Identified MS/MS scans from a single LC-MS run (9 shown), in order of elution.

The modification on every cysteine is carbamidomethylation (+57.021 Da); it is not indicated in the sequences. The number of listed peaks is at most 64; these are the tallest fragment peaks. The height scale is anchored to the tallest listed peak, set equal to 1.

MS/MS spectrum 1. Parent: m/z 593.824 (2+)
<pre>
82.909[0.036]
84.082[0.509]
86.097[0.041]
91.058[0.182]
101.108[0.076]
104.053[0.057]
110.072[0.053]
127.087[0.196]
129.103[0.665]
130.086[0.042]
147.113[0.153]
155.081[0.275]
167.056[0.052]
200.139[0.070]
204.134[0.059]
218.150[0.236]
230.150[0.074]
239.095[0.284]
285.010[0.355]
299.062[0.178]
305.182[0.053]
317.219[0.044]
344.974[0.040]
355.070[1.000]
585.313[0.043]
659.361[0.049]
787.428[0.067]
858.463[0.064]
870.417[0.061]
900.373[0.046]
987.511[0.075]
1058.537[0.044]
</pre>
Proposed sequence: KAEAGAAAEAVAK (firm)
Calculated monoisotopic mass: 1185.6354 Da
Cleavages seen: 8 of 12
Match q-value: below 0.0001
Fragment annotation: y1-H2O (129.103); immonium K-NH3 (84.082); y2 (218.150); y1 (147.113); a1 (101.108); y11 (987.511); b2 (200.139); y9 (787.428); y10 (858.463); b10 (870.417); y7 (659.361); y3 (317.219); y12 (1058.537); parent-NH3++ (585.313); y1-NH3 (130.086)

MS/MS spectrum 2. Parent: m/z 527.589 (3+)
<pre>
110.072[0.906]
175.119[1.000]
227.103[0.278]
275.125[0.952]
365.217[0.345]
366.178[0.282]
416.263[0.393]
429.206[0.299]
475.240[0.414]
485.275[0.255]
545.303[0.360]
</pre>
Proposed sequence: HHLSPETSM[Oxidation]EIQR (good)
Calculated monoisotopic mass: 1579.7413 Da
Cleavages seen: 5 of 12
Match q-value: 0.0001
Fragment annotation: y1 (175.119); b2 (275.125); immonium H (110.072); b4 (475.240); y3 (416.263); y4 (545.303); internal PE (227.103)

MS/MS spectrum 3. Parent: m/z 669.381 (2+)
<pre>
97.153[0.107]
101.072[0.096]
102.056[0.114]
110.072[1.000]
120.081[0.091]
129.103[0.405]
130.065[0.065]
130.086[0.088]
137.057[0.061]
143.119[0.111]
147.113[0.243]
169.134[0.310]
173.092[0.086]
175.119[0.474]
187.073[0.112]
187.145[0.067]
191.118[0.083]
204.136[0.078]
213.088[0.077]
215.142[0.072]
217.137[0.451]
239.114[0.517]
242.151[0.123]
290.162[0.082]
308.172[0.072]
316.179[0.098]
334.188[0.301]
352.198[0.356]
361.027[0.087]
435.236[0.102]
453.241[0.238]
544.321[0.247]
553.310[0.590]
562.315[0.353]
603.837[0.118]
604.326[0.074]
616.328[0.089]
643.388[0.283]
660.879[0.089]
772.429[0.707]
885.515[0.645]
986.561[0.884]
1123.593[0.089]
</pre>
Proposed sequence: LTHTIEVAQVAR (firm)
Calculated monoisotopic mass: 1336.7463 Da
Cleavages seen: 7 of 11
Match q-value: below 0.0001
Fragment annotation: immonium H (110.072); y9 (986.561); y7 (772.429); y8 (885.515); y10-H2O++ (553.310); internal TH (239.114); y1 (175.119); b3 (352.198); y10++ (562.315); b3-H2O (334.188); y6 (643.388); y5 (544.321); b4 (453.241); y11-H2O++ (603.837); immonium E (102.056); b4-H2O (435.236); immonium Q (101.072); y11-NH3++ (604.326); b2 (215.142); a2 (187.145)

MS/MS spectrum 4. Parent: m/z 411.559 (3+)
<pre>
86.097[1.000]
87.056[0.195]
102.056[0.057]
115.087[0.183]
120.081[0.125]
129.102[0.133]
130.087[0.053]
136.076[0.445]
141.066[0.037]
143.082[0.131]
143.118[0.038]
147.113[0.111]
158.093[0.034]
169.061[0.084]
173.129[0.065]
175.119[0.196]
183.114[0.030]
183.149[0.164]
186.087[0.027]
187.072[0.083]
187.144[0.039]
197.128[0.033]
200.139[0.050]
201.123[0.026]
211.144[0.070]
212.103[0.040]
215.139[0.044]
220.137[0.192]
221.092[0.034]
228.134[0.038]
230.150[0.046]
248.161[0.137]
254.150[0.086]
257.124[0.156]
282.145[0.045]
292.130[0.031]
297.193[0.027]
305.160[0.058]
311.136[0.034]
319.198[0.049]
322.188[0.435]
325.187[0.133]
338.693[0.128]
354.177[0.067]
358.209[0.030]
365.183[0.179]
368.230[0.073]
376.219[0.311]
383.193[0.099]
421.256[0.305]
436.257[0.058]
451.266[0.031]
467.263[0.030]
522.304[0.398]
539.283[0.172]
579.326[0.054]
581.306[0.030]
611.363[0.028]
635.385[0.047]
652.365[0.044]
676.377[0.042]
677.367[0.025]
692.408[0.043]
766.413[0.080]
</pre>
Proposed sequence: AANPINLYGATK (firm)
Calculated monoisotopic mass: 1231.6561 Da
Cleavages seen: 10 of 11
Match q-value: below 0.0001
Fragment annotation: immonium L/I (86.097); immonium Y (136.076); y4 (376.219); immonium N (87.056); a2 (115.087); y5 (539.283); internal PI-CO (183.149); b3 (257.124); y2 (248.161); internal NPI (325.187); y1-H2O (129.102); b2 (143.082); y1 (147.113); y7 (766.413); internal PI (211.144); b4 (354.177); y1-NH3 (130.087); internal IN-CO (200.139); y3 (319.198); y2-H2O (230.150); y6 (652.365); b7-H2O (676.377); internal NP (212.103); internal IN (228.134); internal YG (221.092); internal AN-CO (158.093); internal YGA (292.130); b6 (581.306); b5 (467.263); y4-H2O (358.209); internal AN (186.087); b7-NH3 (677.367)
Probably co-isolated: EGLTVFR, charge 2, m/z 411.23; its peaks: y1 (175.119); b2 (187.072); y2 (322.188); y3 (421.256); y4 (522.304); y5 (635.385); y6 (692.408)

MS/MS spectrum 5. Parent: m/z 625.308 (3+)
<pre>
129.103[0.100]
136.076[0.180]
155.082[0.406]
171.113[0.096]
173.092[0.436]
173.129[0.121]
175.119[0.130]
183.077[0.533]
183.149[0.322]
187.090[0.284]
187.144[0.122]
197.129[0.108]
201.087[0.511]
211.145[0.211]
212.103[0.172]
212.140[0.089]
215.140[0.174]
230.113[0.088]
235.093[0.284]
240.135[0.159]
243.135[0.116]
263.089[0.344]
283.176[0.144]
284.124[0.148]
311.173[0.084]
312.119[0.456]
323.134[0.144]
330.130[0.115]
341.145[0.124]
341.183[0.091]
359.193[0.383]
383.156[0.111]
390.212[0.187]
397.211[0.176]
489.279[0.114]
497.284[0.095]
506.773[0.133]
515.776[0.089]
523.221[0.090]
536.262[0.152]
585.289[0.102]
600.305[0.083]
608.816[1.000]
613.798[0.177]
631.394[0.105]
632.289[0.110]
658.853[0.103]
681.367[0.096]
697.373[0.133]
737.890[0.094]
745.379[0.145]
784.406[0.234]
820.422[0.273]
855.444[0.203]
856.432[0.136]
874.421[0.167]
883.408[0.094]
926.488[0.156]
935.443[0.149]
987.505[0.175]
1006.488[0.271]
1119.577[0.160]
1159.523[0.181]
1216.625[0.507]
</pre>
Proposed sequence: EAEAGTVPLADQRPPHW (good)
Calculated monoisotopic mass: 1872.9119 Da
Cleavages seen: 8 of 16
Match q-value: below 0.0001
Fragment annotation: y10++ (608.816); b2-H2O (183.077); b2 (201.087); y10 (1216.625); b3-H2O (312.119); a2 (173.092); y6 (820.422); y8 (1006.488); internal PLAD (397.211); internal AGT-H2O (212.103); y9 (1119.577); y4 (536.262); y7 (935.443); b3 (330.130); b4-H2O (383.156); internal PLADQR (681.367); internal AGT (230.113); y10-NH3++ (600.305)

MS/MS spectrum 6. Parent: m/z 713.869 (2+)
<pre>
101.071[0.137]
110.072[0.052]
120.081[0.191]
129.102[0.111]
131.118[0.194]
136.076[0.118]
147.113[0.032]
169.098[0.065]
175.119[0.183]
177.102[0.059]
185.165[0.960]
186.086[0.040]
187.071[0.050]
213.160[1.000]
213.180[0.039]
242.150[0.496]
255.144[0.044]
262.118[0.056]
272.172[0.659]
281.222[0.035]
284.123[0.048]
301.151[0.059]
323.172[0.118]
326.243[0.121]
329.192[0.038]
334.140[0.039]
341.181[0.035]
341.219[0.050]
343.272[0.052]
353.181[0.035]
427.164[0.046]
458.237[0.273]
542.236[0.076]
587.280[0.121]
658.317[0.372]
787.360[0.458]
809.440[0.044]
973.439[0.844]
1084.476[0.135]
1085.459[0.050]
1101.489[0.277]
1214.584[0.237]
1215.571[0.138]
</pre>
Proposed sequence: IVLQWEAEGEPR (firm)
Calculated monoisotopic mass: 1425.7252 Da
Cleavages seen: 9 of 11
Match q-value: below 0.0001
Fragment annotation: b2 (213.160); a2 (185.165); y8 (973.439); y2 (272.172); internal LQ (242.150); y7 (787.360); y6 (658.317); y9 (1101.489); y4 (458.237); y10 (1214.584); y1 (175.119); immonium Q (101.071); y9-NH3 (1084.476); b3 (326.243); y5 (587.280); internal EG (187.071); internal VLQ (341.219); internal GEP (284.123); y2-NH3 (255.144)

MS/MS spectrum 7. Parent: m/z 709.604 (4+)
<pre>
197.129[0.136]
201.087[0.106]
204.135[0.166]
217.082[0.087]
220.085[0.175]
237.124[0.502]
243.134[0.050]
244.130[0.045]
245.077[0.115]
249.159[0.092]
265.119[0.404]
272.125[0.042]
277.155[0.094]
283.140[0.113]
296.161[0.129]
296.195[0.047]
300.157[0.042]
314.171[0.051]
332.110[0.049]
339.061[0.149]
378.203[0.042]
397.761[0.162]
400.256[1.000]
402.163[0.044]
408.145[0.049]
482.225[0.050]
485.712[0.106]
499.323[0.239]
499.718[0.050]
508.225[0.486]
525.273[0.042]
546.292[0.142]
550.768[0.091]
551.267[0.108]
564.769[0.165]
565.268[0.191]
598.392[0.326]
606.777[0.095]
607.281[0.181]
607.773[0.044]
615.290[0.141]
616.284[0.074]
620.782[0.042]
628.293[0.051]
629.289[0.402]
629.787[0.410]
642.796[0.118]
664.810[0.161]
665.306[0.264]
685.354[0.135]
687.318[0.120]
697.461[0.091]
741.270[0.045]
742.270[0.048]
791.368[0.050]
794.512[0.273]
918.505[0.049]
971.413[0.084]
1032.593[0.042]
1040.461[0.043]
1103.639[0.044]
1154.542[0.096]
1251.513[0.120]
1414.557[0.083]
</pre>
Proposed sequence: EALADAGYSEDEYLLATDNPVVVPVGK (good)
Calculated monoisotopic mass: 2834.3862 Da
Cleavages seen: 11 of 26
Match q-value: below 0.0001
Fragment annotation: y4 (400.256); y6 (598.392); y8 (794.512); y5 (499.323); y2 (204.135); y8++ (397.761); b3-H2O (296.161); b12 (1251.513); b2 (201.087); y7 (697.461); b13 (1414.557); b3 (314.171); b7 (628.293); b5-H2O (482.225); internal SED (332.110); internal PVV (296.195); internal ATDN (402.163); internal LAD (300.157)

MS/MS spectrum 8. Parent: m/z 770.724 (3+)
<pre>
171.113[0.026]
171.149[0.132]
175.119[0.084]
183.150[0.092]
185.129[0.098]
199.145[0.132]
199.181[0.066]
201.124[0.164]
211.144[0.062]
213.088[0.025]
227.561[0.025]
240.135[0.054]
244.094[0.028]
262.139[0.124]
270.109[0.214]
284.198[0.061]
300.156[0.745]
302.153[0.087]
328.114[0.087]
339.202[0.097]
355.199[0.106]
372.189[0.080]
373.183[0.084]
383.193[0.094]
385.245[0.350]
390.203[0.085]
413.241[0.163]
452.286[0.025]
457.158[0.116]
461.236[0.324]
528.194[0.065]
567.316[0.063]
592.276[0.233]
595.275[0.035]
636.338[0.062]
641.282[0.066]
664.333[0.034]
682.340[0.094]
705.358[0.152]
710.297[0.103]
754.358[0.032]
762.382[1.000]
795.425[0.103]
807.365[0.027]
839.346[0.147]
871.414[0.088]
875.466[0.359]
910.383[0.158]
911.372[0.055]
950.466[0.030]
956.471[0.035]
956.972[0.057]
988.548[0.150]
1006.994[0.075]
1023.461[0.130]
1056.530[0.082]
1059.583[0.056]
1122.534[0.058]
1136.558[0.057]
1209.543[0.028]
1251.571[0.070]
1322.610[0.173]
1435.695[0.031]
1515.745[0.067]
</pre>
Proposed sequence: IADIPGDLPDDEALIGLMAQDK (firm)
Calculated monoisotopic mass: 2309.1461 Da
Cleavages seen: 16 of 21
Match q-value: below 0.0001
Fragment annotation: y7 (762.382); b3 (300.156); y8 (875.466); a4 (385.245); y4 (461.236); y5 (592.276); internal PGD (270.109); b13 (1322.610); b4 (413.241); y6 (705.358); y9 (988.548); y2 (262.139); internal PDDE (457.158); b8 (795.425); b2 (185.129); internal DIPG (383.193); b7 (682.340); internal IP-CO (183.150); internal PDD (328.114); internal GLM (302.153); y3 (390.203); y7-NH3++ (373.183); y3-H2O (372.189); b12 (1251.571); y14 (1515.745); internal PDDEAL (641.282); internal PDDEA (528.194); b6 (567.316); internal IP (211.144); internal LIG (284.198); b11 (1122.534); y10 (1059.583); internal PGDLPD (595.275); b7-H2O (664.333); b14 (1435.695); internal QD (244.094); internal IG (171.113); internal PD (213.088)

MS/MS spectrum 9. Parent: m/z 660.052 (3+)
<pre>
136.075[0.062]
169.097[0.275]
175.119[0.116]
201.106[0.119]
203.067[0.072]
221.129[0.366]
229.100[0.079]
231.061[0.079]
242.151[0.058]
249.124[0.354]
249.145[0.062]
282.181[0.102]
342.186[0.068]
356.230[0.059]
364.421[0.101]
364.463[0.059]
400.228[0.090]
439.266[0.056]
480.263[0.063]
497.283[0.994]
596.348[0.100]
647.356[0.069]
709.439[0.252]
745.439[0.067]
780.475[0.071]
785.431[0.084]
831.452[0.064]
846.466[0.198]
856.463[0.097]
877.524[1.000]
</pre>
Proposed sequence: TFLTAALAGLAAPAIVPGPAR (good)
Calculated monoisotopic mass: 1977.1411 Da
Cleavages seen: 9 of 20
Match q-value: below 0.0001
Fragment annotation: y9 (877.524); y5 (497.283); a2 (221.129); b2 (249.124); internal AP (169.097); y7 (709.439); b9 (846.466); y1 (175.119); internal PAI (282.181); y6 (596.348); y4 (400.228); y8 (780.475); y5-NH3 (480.263); y5++ (249.145); internal LAG (242.151); y9++ (439.266)

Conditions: In terms of species, the sample is from Paracoccus denitrificans PD1222. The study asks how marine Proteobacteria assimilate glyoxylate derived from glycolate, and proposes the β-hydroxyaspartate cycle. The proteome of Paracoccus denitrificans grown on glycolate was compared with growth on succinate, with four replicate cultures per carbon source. For digestion, trypsin was used. The instrument was Q Exactive.